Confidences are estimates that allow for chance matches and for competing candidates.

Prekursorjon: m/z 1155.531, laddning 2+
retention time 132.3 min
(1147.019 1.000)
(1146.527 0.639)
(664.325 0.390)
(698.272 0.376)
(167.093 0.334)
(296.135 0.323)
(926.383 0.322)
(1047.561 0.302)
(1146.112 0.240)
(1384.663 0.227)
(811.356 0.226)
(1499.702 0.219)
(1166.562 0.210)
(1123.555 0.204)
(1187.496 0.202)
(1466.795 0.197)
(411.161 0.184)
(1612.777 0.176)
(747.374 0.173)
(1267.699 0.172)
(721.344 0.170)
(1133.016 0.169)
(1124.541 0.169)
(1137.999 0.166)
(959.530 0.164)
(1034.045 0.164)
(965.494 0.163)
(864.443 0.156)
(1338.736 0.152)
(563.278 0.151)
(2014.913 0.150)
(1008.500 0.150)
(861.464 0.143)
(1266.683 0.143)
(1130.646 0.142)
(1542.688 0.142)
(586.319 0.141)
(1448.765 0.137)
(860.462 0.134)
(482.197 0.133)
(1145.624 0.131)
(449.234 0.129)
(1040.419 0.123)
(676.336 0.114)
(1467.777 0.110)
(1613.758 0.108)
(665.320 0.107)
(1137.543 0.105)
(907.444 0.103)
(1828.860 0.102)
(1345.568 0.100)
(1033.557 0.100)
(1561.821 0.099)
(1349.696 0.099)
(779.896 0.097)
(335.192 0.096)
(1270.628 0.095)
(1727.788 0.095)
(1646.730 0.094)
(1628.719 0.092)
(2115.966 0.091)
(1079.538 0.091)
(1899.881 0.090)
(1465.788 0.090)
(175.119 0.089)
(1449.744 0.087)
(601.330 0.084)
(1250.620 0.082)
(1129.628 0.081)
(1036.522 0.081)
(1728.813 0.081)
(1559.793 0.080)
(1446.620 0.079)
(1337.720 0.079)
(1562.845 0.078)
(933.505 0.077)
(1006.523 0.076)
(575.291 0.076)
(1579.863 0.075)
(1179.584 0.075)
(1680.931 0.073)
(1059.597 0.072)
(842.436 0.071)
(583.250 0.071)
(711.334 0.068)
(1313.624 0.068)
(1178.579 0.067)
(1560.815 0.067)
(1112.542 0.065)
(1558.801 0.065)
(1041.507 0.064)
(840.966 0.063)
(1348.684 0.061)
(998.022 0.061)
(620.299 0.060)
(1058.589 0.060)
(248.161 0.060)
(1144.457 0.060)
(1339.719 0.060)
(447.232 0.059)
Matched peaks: 248.16 = y2 +TK; 335.19 = y3 +S; 449.23 = y4 +N; 563.28 = y5 +N; 664.33 = y6 +T; 864.44 = y8 +SI; 965.49 = y9 +T; 1036.52 = y10 +A; 1123.56 = y11 +S; 1270.63 = y12 +F; 1384.66 = y13 +N; 1499.70 = y14 +D; 1612.78 = y15 +I; 1727.79 = y16 +D; 1828.86 = y17 +T; 1899.88 = y18 +A; 2014.91 = y19 +D; 2115.97 = y20 +T; 296.14 = b2 +H[Carbamidomethyl]T; 411.16 = b3 +D; 482.20 = b4 +A; 583.25 = b5 +T; 698.27 = b6 +D; 811.36 = b7 +I; 926.38 = b8 +D; 1040.42 = b9 +N; 1187.50 = b10 +F; 1345.57 = b12 +SA; 1446.62 = b13 +T; 1646.73 = b15 +SI; 1628.72 = b15-H2O; 167.09 = a1; 1146.53 = p-H2O(2+); 1147.02 = p-NH3(2+)
Best hit: H[Carbamidomethyl]TDATDIDNFSATSITNNSTK
Confidence: 50%
Alternative assignments: [Carbamidomethyl]-HTDATDIDNFSATSITNNSTK (prob. 40%)
Too few site-determining ions to place the modification firmly.
Precursor neutral mass: 2309.047 Da

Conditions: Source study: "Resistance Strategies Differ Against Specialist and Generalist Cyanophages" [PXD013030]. Sample conditions: organism: Synechococcus; treatment: cyanophage infection. Digestion: trypsin. Setup: Q Exactive, HCD.